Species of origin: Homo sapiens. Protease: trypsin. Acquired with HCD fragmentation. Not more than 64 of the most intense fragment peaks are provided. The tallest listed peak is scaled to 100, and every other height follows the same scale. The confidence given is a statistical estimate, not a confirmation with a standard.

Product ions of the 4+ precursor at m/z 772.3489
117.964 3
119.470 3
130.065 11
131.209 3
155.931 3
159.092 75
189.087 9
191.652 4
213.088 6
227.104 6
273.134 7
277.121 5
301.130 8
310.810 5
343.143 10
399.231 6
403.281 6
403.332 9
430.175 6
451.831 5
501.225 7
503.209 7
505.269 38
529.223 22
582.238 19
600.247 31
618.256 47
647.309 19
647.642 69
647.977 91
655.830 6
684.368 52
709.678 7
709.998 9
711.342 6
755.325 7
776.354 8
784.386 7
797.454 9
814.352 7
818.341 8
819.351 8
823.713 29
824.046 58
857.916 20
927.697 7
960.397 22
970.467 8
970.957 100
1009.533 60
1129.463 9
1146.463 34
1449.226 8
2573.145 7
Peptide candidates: {"STSGPGMPMNWPQ[Deamidated]FEEWNPDLPHTTTK": "leaning, 70%", "STSGPGMPMNWPQFEEWN[Deamidated]PDLPHTTTK": "doubtful, 10%", "STSGPGMPMNWPQFEEWNPDLPHTTTK via the M+1 peak": "doubtful, 10%"}
Protein match: Protein kinase C and casein kinase substrate in neurons protein 1 (PACSIN1, Q9BY11)
Protein's organism: Homo sapiens
Observed mass: 3085.366 Da
Peak identities, taking the likeliest candidate:
117.964 3 ?
119.470 3 ?
130.065 11 ?
131.209 3 ?
155.931 3 ?
159.092 75 imm. W
189.087 9 b2
191.652 4 ?
213.088 6 int PD
227.104 6 int PQ[Deamidated]
273.134 7 int NW-CO
277.121 5 int Q[Deamidated]F
301.130 8 int NW
310.810 5 ?
343.143 10 int PMN
399.231 6 y7²⁺
403.281 6 ?
403.332 9 ?
430.175 6 int EWN
451.831 5 ?
501.225 7 ?
503.209 7 ?
505.269 38 y9²⁺
529.223 22 int PMNW
582.238 19 ?
600.247 31 b7-H2O
618.256 47 b7
647.309 19 ?
647.642 69 y16³⁺
647.977 91 y16³⁺ isotope
655.830 6 ?
684.368 52 y6
709.678 7 ?
709.998 9 ?
711.342 6 y12-NH3²⁺
755.325 7 int PMNWPQ[Deamidated]
776.354 8 ?
784.386 7 ?
797.454 9 y7
814.352 7 ?
818.341 8 int PQ[Deamidated]FEEW
819.351 8 int PQ[Deamidated]FEEW isotope
823.713 29 y20³⁺
824.046 58 y20³⁺ isotope
857.916 20 y14²⁺
927.697 7 ?
960.397 22 b10
970.467 8 ?
970.957 100 y16²⁺
1009.533 60 y9
1129.463 9 ?
1146.463 34 b11
1449.226 8 ?
2573.145 7 ?